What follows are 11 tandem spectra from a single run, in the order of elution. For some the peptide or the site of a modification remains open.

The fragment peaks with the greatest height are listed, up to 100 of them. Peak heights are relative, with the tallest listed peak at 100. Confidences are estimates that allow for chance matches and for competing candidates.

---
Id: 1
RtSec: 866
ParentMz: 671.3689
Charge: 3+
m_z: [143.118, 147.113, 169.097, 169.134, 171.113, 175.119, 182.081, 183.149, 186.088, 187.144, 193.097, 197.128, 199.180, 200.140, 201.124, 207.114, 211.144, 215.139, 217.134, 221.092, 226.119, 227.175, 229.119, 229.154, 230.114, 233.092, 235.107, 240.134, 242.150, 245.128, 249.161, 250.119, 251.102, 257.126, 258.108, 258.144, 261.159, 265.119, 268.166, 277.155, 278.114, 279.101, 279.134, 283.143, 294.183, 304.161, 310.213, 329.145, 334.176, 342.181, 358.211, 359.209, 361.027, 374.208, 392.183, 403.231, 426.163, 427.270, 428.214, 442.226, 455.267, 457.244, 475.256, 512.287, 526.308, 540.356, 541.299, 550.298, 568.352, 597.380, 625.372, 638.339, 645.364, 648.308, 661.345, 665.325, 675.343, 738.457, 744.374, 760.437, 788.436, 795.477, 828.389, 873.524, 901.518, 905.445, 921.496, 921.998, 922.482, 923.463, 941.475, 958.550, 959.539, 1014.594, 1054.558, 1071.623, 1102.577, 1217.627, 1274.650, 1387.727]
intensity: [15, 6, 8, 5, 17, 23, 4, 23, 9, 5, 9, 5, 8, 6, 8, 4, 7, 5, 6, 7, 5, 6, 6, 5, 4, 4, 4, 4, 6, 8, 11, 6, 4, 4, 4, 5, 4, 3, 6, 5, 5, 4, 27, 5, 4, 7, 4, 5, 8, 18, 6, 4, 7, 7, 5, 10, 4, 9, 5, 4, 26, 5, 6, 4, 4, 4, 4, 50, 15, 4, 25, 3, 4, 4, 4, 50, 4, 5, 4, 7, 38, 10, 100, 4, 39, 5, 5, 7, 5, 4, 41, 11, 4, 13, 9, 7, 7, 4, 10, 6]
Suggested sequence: no peptide assigned

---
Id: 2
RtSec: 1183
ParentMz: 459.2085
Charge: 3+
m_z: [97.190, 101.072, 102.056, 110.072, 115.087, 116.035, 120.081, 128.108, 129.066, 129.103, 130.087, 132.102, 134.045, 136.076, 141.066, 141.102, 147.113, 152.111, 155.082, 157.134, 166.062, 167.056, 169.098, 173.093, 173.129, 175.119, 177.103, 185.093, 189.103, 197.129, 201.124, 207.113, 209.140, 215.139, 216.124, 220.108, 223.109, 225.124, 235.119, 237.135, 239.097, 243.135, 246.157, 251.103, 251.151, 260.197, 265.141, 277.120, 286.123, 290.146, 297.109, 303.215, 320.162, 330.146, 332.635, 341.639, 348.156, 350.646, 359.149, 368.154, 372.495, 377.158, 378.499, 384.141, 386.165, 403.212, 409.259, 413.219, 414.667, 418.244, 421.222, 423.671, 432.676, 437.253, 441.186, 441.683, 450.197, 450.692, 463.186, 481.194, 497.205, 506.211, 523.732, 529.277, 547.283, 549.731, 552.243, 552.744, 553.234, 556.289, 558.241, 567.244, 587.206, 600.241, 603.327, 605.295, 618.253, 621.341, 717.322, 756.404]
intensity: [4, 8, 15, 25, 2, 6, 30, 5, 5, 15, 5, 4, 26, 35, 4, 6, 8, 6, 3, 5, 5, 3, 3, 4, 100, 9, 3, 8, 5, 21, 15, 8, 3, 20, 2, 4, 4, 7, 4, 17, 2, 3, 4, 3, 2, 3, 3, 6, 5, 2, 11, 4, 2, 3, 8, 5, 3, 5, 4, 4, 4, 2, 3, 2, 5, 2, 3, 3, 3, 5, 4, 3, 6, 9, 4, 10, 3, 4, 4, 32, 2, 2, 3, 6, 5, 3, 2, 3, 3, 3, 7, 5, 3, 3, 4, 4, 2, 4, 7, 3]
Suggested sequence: ELSFQAEEDRK + an aluminium ion in place of three protons (+23.958 Da) (site open)
How sure: 0.90
Peak annotations:
101.07 → immonium Q
102.06 → a1
120.08 → immonium F
129.10 → y1-H2O
130.09 → y1-NH3
147.11 → y1
152.11 → y2²⁺
215.14 → a2
225.12 → b2-H2O
243.14 → b2
265.14 → y4-H2O²⁺
303.22 → y2
341.64 → y5-H2O²⁺
350.65 → y5²⁺
377.16 → y6-H2O²⁺
378.50 → y9³⁺
386.17 → y6²⁺
418.24 → y3
441.19 → y7-H2O²⁺
441.68 → y7-NH3²⁺
450.20 → y7²⁺
523.73 → y8²⁺
529.28 → y4-H2O
547.28 → y4
558.24 → y9-H2O²⁺
567.24 → y9²⁺
605.30 → b5

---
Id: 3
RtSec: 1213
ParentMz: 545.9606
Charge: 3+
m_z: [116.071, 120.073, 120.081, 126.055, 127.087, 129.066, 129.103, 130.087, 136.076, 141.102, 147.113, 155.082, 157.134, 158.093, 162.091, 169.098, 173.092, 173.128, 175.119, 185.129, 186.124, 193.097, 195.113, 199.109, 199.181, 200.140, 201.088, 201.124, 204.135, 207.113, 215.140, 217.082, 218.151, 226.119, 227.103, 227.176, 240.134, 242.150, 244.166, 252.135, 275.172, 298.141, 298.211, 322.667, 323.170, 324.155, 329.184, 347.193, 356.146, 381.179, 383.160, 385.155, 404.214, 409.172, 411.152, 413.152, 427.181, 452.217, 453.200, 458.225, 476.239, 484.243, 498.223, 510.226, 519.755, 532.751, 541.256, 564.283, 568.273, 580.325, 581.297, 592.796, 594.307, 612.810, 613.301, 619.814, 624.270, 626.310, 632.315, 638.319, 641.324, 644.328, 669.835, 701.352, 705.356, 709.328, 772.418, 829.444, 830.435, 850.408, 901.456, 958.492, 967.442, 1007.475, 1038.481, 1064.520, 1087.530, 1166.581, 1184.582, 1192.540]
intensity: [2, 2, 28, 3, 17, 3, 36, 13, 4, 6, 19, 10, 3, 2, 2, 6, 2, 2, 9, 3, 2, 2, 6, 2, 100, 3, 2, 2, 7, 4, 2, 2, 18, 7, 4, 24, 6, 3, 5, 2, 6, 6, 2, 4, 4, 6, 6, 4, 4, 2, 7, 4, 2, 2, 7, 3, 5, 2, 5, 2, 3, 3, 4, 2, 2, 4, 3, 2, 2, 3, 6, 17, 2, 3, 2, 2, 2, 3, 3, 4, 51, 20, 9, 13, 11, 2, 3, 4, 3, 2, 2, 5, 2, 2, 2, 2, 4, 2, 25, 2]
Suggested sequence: LIAGPPEEK[+57.0215]PAEEAK
How sure: 0.45
Close rivals: LIAGPPEE[+57.0215]KPAEEAK 0.25; LIAGPPE[+57.0215]EKPAEEAK 0.05
The doubt is over which residue is modified.
Peak annotations under the best match:
127.09 → internal-GP-CO
129.07 → internal-AG
129.10 → y1-H2O
130.09 → y1-NH3
141.10 → internal-PA-CO
147.11 → y1
155.08 → internal-GP
157.13 → internal-IA-CO
169.10 → internal-PA
173.09 → internal-AE-CO
185.13 → internal-IA
195.11 → internal-PP
199.11 → internal-PE-CO
199.18 → a2
200.14 → y2-H2O
201.09 → internal-AE
201.12 → y2-NH3
218.15 → y2
226.12 → internal-AGP
227.10 → internal-PE
227.18 → b2
242.15 → internal-IAG
252.14 → internal-GPP
298.14 → internal-PAE
298.21 → b3
322.67 → y6²⁺
323.17 → internal-AGPP
324.16 → internal-PPE
329.18 → y3-H2O
347.19 → y3
356.15 → internal-PEE
381.18 → internal-GPPE
427.18 → internal-PAEE
453.20 → internal-PPEE
458.23 → y4-H2O
476.24 → y4
498.22 → internal-PAEEA
592.80 → y10²⁺
632.32 → y11-H2O²⁺
638.32 → internal-PPEEK[+57.0215]
641.32 → y11²⁺
644.33 → y6
669.84 → y12²⁺
701.35 → b13-NH3²⁺
705.36 → y13²⁺
829.44 → y7
958.49 → y8
1087.53 → y9
1166.58 → y10-H2O
1184.58 → y10

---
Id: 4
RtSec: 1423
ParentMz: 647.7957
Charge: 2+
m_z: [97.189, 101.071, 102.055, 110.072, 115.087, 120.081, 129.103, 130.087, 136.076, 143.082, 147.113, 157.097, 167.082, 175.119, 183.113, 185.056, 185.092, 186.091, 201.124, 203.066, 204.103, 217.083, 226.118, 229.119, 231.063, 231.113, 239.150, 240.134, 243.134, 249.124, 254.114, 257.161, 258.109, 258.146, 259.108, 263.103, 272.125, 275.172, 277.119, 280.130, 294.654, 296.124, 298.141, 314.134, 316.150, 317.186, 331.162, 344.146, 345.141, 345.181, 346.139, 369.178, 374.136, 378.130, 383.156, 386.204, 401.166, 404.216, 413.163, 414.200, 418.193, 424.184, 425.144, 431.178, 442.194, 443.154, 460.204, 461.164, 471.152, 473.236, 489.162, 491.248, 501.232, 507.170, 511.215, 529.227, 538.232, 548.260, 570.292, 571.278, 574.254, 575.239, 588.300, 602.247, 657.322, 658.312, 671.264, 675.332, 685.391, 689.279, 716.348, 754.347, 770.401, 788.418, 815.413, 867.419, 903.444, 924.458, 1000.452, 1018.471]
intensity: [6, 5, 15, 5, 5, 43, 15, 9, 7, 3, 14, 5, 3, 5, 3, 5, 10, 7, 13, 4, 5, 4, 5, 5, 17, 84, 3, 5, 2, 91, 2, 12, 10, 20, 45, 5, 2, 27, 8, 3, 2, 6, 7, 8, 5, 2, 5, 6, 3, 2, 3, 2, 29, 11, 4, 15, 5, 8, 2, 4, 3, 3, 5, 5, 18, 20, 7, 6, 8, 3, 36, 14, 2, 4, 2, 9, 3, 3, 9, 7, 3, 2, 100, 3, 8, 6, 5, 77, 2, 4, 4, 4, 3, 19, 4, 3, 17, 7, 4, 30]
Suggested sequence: no reliable match

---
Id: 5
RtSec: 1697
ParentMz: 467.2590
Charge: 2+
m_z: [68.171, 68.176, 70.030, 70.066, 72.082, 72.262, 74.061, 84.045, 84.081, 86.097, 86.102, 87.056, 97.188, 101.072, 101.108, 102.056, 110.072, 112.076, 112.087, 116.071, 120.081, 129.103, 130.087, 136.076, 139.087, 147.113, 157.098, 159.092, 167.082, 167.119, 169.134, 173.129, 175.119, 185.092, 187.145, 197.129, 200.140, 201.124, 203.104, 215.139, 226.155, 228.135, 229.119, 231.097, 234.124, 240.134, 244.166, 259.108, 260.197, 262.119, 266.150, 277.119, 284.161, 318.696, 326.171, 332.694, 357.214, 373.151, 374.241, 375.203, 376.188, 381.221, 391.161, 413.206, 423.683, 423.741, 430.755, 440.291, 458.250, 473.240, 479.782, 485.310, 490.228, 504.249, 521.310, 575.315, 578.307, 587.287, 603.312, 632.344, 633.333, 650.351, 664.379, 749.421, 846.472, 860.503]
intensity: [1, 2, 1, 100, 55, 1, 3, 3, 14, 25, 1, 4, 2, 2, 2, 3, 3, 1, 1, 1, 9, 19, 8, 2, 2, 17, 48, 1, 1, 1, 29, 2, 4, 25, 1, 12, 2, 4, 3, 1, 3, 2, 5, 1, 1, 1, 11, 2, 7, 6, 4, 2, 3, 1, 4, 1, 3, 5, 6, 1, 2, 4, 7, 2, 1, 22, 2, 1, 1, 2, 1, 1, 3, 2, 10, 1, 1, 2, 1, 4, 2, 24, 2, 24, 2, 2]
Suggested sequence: no reliable match

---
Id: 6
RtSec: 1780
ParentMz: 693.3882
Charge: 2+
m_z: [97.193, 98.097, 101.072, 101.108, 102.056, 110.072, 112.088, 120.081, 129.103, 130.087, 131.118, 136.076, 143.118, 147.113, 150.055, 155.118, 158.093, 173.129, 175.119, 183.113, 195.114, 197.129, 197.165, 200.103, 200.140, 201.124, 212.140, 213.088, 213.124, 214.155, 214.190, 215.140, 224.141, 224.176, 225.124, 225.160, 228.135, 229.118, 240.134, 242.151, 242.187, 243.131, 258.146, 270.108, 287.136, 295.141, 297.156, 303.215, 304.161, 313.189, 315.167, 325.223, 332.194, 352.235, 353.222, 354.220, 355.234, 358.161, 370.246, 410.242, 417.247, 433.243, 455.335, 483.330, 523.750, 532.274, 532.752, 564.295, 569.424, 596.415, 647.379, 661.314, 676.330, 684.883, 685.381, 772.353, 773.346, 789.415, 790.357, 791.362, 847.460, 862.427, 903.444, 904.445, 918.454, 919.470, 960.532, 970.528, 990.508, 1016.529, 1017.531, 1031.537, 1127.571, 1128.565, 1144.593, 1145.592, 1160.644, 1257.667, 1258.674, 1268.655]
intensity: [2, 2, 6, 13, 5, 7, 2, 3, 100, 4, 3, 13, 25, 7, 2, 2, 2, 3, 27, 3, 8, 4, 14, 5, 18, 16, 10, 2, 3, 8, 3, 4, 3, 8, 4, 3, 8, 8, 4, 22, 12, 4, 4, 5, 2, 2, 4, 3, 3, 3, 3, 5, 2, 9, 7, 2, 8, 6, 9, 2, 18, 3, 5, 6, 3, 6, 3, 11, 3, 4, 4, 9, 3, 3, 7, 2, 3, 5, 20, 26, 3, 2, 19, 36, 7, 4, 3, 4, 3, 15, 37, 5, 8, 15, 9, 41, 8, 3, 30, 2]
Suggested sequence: K[+14.0157]VQLIEEDLER
How sure: 0.65
Peak annotations:
101.07 → immonium Q
102.06 → immonium E
112.09 → immonium R-NH3
158.09 → y1-NH3
175.12 → y1
214.19 → a2
224.18 → b2-H2O
225.16 → b2-NH3
242.19 → b2
287.14 → y2-NH3
304.16 → y2
352.24 → b3-H2O
353.22 → b3-NH3
355.23 → internal-QLI
358.16 → internal-EDL
370.25 → b3
417.25 → y3
455.34 → a4
483.33 → b4
532.27 → y4
596.42 → b5
661.31 → y5
772.35 → y6-H2O
790.36 → y6
903.44 → y7
1016.53 → y8
1144.59 → y9

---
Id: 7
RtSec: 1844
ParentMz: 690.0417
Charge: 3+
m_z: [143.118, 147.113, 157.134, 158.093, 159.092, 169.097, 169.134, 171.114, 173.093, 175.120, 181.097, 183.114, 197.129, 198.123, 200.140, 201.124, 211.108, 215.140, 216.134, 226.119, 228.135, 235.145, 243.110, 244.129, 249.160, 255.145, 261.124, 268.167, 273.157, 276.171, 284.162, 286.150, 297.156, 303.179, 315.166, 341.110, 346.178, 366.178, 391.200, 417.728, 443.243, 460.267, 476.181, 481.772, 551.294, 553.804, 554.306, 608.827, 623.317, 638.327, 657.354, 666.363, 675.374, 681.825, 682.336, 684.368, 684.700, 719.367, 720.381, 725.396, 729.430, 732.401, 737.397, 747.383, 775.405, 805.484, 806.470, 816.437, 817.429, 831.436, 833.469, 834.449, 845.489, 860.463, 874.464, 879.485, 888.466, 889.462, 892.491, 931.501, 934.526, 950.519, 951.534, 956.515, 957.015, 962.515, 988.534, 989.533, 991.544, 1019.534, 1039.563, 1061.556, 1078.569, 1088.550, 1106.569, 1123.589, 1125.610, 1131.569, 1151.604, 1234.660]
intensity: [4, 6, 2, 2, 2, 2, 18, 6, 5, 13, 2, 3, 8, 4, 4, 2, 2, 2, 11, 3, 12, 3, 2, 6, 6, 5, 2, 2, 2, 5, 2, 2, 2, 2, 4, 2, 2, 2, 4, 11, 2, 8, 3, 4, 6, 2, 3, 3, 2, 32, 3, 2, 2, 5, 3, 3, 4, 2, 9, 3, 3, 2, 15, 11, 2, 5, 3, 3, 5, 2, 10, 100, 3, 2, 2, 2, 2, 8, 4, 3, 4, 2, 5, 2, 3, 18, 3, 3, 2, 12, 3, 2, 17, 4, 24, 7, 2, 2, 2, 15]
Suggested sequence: [+57.0215]-VFRPYLEGSKPVSTFQR
How sure: 0.85
Mass error: +6.3 ppm | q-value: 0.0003
Peak annotations:
158.09 → y1-NH3
169.13 → internal-PV-CO
175.12 → y1
197.13 → internal-PV
198.12 → internal-SK-H2O
216.13 → internal-SK
255.15 → internal-GSK-H2O
261.12 → internal-PY
273.16 → internal-GSK
276.17 → a2
284.16 → internal-PVS
303.18 → y2
417.73 → y7²⁺
443.24 → b3-NH3
460.27 → b3
481.77 → y8²⁺
551.29 → y4
553.80 → y10²⁺
554.31 → y10²⁺+i
608.83 → b10-H2O²⁺
638.33 → y5
657.35 → b11-H2O²⁺
666.36 → b11²⁺
684.37 → precursor-NH3³⁺
684.70 → precursor-NH3³⁺+i
720.38 → b5
737.40 → y6
816.44 → b6-NH3
817.43 → y7-NH3
833.47 → b6
834.45 → y7
874.46 → b15-H2O²⁺
956.52 → y16²⁺
957.02 → y16²⁺+i
962.52 → b7
991.54 → a8
1019.53 → b8
1078.57 → a9
1088.55 → b9-H2O
1106.57 → b9
1234.66 → b10

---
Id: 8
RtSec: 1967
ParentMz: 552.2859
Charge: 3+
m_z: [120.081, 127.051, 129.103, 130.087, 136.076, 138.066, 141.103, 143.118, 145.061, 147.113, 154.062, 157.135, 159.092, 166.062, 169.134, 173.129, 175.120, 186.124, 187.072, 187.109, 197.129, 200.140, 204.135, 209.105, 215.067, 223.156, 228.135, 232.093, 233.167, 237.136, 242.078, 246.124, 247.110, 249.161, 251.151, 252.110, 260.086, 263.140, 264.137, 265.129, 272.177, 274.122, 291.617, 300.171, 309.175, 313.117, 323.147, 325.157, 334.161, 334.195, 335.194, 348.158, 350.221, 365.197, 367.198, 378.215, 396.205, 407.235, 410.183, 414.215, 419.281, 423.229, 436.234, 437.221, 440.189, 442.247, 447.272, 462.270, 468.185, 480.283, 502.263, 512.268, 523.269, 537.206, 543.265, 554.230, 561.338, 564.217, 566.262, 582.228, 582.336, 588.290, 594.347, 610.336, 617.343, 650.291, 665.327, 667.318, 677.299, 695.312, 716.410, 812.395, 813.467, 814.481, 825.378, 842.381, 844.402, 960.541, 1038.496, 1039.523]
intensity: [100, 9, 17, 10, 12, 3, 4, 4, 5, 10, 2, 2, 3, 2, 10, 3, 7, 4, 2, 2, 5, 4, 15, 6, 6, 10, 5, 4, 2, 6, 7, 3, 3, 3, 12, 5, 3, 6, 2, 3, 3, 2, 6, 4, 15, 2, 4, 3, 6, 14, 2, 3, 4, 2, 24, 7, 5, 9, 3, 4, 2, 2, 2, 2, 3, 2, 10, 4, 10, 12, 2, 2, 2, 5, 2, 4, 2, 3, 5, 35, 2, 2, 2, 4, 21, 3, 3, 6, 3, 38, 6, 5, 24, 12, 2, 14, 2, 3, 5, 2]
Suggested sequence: [+57.0215]-DSAHNLFPVHIYGK
How sure: 0.70
Peak annotations:
120.08 → immonium F
129.10 → y1-H2O
130.09 → y1-NH3
136.08 → immonium Y
145.06 → a1
147.11 → y1
169.13 → internal-PV-CO
186.12 → y2-H2O
187.11 → y2-NH3
197.13 → internal-PV
200.14 → internal-NL-CO
204.14 → y2
209.11 → internal-AH
223.16 → internal-HI-CO
228.14 → internal-NL
232.09 → a2
237.14 → internal-VH
242.08 → b2-H2O
251.15 → internal-HI
252.11 → internal-HN
260.09 → b2
291.62 → b5²⁺
309.18 → y5²⁺
313.12 → b3-H2O
323.15 → internal-AHN
348.16 → b6²⁺
350.22 → internal-VHI
365.20 → internal-HNL
367.20 → y3
407.24 → y7²⁺
414.22 → internal-HIY
436.23 → internal-AHNL
440.19 → a4
442.25 → y11³⁺
447.27 → internal-PVHI
462.27 → y4-H2O
468.19 → b4
480.28 → y4
554.23 → a5
564.22 → b5-H2O
582.23 → b5
588.29 → b10²⁺
610.34 → internal-PVHIY
617.34 → y5
667.32 → a6
677.30 → b6-H2O
695.31 → b6
716.41 → y6
813.47 → y7
842.38 → b7
960.54 → y8
1038.50 → b9

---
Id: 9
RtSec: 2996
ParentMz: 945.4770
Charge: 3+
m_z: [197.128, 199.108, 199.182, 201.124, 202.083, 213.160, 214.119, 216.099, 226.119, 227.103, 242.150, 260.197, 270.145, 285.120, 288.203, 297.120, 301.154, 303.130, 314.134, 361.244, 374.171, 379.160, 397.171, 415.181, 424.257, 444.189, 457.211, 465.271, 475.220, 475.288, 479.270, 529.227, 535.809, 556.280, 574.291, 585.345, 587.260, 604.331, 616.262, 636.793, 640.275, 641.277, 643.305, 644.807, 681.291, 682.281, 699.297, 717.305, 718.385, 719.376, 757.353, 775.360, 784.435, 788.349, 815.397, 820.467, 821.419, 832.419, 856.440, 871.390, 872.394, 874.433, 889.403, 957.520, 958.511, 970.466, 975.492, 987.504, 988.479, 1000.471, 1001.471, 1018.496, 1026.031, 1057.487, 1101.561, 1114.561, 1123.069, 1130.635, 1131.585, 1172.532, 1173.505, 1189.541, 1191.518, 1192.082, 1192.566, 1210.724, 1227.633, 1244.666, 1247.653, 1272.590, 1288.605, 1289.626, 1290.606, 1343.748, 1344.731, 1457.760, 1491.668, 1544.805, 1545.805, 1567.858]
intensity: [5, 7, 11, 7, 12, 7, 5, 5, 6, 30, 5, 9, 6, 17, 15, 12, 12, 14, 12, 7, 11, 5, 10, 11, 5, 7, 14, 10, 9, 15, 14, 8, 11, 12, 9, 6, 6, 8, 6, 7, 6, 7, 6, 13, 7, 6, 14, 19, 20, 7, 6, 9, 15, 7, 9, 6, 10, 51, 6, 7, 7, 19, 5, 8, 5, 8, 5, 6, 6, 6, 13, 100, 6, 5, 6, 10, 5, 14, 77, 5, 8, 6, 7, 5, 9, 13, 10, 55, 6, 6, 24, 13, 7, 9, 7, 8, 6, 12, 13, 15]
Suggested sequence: SSQPESTPEFTVSNVIIWNNENTLK
How sure: 0.99
Mass error: +11.3 ppm | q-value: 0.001
Peak annotations:
199.11 → internal-TP
201.12 → internal-TV
202.08 → internal-SN
213.16 → internal-VI
214.12 → internal-NV
216.10 → internal-SQ
226.12 → internal-QP
227.10 → internal-PE
260.20 → y2
285.12 → b3-H2O
301.15 → internal-VSN
303.13 → b3
314.13 → internal-PES
361.24 → y3
374.17 → internal-PEF
415.18 → internal-PEST
475.22 → internal-TPEF
475.29 → y4
529.23 → b5
574.29 → internal-PEFTV
604.33 → y5
616.26 → b6
641.28 → internal-PESTPE
699.30 → b7-H2O
717.31 → b7
718.39 → y6
815.40 → y7-NH3
832.42 → y7
1001.47 → y8-NH3
1018.50 → y8
1101.56 → y19-NH3²⁺
1114.56 → y9-NH3
1131.59 → y9
1173.51 → b11-H2O
1191.52 → b11
1227.63 → y10-NH3
1244.67 → y10
1272.59 → b12-H2O
1290.61 → b12
1343.75 → y11
1457.76 → y12
1491.67 → b14
1544.81 → y13
1545.81 → y13+i

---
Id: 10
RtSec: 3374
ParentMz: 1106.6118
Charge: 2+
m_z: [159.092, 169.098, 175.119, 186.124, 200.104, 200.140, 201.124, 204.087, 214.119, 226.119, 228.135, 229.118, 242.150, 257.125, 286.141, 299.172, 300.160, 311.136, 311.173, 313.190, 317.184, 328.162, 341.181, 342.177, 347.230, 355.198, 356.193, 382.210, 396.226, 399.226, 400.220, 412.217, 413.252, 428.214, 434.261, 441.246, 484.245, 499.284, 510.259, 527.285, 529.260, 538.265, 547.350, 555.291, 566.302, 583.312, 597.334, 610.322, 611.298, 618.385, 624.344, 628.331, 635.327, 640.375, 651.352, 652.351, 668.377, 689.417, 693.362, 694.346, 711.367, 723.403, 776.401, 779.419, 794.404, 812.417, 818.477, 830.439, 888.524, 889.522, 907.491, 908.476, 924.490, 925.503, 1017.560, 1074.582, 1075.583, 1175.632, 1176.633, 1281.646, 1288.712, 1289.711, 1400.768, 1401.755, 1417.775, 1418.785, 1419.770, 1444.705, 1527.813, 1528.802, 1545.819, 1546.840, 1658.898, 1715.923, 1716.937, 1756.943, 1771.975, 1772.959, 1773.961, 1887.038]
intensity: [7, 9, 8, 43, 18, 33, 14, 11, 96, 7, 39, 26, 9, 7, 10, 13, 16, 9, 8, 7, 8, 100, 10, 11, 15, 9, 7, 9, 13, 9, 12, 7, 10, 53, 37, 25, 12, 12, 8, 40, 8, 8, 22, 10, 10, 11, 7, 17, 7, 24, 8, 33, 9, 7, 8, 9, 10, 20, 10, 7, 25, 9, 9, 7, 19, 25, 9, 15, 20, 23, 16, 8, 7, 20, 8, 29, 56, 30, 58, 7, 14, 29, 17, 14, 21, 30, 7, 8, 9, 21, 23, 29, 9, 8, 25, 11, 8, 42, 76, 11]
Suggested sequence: NVNIGGLQQLTGEAQAALSSIK
How sure: 0.99
Mass error: +10.5 ppm | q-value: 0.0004
Peak annotations:
186.12 → a2
214.12 → b2
228.14 → internal-IGG
299.17 → internal-GLQ
311.14 → b3-NH3
328.16 → b3
342.18 → internal-NIGG
347.23 → y3
356.19 → internal-GGLQ
400.22 → internal-QLTG
413.25 → a4
434.26 → y4
441.25 → b4
538.27 → b6-NH3
547.35 → y5
555.29 → b6
618.39 → y6
651.35 → b7-NH3
668.38 → b7
689.42 → y7
779.42 → b8-NH3
888.52 → y9
924.49 → b9
1017.56 → y10
1074.58 → y11
1175.63 → y12
1288.71 → y13
1527.81 → y15-NH3
1771.98 → y18

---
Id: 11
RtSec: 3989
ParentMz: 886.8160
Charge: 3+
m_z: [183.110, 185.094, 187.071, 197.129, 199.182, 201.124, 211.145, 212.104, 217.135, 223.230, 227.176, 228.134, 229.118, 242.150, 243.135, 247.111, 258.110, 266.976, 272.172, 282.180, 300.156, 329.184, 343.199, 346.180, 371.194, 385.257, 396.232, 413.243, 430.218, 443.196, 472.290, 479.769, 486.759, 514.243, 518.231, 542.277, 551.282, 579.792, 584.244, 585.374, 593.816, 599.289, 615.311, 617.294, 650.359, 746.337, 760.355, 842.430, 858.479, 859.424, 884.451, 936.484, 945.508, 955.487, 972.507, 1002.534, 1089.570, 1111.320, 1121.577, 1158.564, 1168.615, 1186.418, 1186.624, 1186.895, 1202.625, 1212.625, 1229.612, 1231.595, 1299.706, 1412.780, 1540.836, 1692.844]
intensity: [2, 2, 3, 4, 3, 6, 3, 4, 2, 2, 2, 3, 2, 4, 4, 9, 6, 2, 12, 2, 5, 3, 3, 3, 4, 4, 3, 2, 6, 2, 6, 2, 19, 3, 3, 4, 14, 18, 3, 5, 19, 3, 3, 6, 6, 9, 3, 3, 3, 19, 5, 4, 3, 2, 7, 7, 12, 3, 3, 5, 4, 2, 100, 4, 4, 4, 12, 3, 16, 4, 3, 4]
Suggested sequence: no peptide assigned

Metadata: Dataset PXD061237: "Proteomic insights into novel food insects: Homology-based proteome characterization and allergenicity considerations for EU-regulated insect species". The sample: material: dried whole insect powder. Enzymatic digestion was performed using trypsin. What were the spectra measured on? Q Exactive HF.